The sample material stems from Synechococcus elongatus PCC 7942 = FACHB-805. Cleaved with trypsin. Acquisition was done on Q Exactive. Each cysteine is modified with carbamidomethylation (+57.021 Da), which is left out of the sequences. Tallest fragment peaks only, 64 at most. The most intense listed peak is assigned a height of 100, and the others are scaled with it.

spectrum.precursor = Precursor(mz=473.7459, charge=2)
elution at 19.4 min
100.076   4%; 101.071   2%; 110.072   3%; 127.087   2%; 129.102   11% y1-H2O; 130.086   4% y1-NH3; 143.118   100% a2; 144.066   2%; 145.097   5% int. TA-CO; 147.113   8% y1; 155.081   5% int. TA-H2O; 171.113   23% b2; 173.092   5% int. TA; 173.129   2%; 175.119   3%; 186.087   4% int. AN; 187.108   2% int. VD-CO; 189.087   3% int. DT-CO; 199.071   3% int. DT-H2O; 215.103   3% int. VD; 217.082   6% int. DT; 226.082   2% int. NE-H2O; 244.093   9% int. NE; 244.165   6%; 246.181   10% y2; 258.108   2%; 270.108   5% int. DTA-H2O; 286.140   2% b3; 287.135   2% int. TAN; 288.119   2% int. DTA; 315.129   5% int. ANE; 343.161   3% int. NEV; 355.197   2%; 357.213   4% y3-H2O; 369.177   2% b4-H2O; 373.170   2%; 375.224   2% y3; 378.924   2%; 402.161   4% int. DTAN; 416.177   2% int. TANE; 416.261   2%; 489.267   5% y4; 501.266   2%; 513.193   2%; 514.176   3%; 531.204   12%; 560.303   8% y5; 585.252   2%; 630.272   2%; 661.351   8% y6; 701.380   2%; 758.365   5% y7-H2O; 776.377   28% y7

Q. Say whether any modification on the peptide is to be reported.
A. No reportable modification.

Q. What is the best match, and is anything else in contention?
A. AVDTANEVK
ID confidence: very strong

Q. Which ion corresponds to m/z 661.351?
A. That peak, m/z 661.351, is y6: the last 6 residues (TANEVK), charge 1+.